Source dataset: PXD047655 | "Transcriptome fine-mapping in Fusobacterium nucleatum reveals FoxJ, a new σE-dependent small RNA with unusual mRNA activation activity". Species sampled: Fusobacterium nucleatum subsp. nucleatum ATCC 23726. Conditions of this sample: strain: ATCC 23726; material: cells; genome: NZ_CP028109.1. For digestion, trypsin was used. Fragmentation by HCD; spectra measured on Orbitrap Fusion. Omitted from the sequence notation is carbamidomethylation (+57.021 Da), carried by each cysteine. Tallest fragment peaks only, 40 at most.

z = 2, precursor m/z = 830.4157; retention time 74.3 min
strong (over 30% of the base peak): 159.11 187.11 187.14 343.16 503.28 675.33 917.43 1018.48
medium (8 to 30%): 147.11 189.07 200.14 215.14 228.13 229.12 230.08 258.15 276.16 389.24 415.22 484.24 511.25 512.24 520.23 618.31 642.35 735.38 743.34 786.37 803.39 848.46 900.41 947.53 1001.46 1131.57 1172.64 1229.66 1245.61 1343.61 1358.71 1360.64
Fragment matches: 147.11 (y1 +K), 276.16 (y2 +E), 389.24 (y3 +L), 503.28 (y4 +N), 618.31 (y5 +D), 675.33 (y6 +G), 803.39 (y7 +Q), 917.43 (y8 +N), 1018.48 (y9 +T), 1131.57 (y10 +L), 1245.61 (y11 +N), 1360.64 (y12 +D), 187.11 (b2 +SV), 415.22 (b4 +ID), 642.35 (b6 +NL), 258.15 (y2-H2O), 786.37 (y7-NH3), 900.41 (y8-NH3), 1001.46 (y9-NH3), 1343.61 (y12-NH3), 511.25 (b5-H2O), 512.24 (b5-NH3), 159.11 (a2), 187.14 (LT-CO internal), 200.14 (NL-CO internal), 215.14 (LT internal), 228.13 (NL internal), 229.12 (ID internal), 230.08 (DN internal), 343.16 (IDN internal)
Suggested sequence: SVIDNLTNQGDNLEK
Estimated confidence: 0.99
Modified residues: none | Calculated mass: 1658.8111 Da | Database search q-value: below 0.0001 | From protein: Putative TIGR01619 family protein (HMPREF0397_0138, D5RAA3) | Location: 158-172 | Organism: Fusobacterium nucleatum | Observed mass: 1658.817 Da | Residues the ladder does not order: S1-V2